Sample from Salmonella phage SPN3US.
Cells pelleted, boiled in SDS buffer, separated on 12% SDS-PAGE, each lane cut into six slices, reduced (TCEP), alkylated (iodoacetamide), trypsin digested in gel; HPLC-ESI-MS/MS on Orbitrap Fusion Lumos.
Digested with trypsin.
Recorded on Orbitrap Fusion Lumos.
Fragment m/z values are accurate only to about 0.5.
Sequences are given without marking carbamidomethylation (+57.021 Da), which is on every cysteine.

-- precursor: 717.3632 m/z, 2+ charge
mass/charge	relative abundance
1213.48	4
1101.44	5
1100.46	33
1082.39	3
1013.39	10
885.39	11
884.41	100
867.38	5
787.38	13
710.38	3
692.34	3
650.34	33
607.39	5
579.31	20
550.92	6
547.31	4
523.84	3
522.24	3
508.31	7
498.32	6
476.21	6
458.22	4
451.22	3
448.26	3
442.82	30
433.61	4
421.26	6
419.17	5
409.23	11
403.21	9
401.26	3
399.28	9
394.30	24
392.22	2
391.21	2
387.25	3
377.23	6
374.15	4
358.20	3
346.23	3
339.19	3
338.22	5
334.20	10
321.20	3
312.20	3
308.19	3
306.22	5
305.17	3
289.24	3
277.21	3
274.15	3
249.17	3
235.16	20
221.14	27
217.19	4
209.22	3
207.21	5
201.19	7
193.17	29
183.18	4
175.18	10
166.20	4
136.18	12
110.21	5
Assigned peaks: y1 +R (175.18), y2 +Y (338.22), y3 +A (409.23), y4 +V (508.31), y5 +A (579.31), y6 +A (650.34), y7 +H (787.38), y7++ (394.30), y8 +P (884.41), y8++ (442.82), y9 +E (1013.39), y10 +S (1100.46), y10++ (550.92), y11++ +I (607.39), b2 +GY (221.14), b3 +I (334.20), b4 +S (421.26), y2-NH3 (321.20), y3-H2O (391.21), y8-NH3 (867.38), b4-H2O (403.21), a2 (193.17), a3 (306.22), a5 (522.24), immonium H (110.21), immonium Y (136.18), y8 13C (885.39), y10 13C (1101.44)
Peptide: GYISEPHAAVAYR, high, 99%
Mods: none; Chemical formula: C65H96N18O19; Theoretical neutral mass: 1432.7099 Da; Error: +1.3 ppm; Share of listed intensity explained: 74%; Backbone bonds with an ion: 11 of 12; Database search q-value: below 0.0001; Neutral mass: 1432.712 Da